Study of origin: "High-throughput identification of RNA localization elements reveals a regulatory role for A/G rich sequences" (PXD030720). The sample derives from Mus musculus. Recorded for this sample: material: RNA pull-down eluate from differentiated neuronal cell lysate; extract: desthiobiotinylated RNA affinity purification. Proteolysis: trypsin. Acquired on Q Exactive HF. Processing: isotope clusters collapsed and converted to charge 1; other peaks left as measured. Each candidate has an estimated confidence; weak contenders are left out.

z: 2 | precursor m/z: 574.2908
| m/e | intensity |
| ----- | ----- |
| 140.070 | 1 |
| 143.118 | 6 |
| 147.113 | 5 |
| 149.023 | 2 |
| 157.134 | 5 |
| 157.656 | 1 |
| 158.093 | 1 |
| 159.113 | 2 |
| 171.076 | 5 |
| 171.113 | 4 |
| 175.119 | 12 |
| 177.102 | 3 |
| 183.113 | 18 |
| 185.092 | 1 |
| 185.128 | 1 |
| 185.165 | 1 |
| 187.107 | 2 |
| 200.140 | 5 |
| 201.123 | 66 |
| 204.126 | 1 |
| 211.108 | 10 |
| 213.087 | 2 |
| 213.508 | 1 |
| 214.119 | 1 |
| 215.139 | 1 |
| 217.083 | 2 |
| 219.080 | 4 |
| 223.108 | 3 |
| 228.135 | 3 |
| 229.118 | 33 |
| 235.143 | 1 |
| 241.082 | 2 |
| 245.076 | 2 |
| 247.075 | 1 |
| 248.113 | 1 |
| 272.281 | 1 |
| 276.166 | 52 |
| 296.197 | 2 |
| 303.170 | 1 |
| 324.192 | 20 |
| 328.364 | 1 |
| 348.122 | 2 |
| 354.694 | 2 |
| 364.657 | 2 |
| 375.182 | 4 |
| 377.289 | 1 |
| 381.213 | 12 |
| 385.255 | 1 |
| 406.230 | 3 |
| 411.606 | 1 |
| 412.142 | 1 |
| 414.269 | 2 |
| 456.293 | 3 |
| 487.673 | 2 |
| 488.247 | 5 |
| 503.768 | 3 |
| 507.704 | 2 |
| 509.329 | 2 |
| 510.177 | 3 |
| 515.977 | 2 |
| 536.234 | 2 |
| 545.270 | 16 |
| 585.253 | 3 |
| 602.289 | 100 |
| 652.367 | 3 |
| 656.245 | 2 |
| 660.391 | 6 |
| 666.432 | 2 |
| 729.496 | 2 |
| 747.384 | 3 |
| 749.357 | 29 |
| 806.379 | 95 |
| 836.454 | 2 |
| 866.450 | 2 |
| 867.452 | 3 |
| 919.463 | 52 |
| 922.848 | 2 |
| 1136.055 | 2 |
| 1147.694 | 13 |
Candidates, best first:
- EVLGFGGPDTR	high
Protein match: 1-phosphatidylinositol 4,5-bisphosphate phosphodiesterase beta-3 (Plcb3, P51432)
Protein positions: 88-98
Neutral mass: 1146.567 Da
Peak assignments: y6 = 602.289, y8 = 806.379, a2 = 201.123, y9 = 919.463, y2 = 276.166, b2 = 229.118, y7 = 749.357, b3-H2O = 324.192, y5 = 545.270, b4-H2O = 381.213, y1 = 175.119, b2-H2O = 211.108, LG-CO internal = 143.118, y4 = 488.247, LG internal = 171.113, y7^2 = 375.182, PD internal = 213.087, DT internal = 217.083, y1-NH3 = 158.093, PD-CO internal = 185.092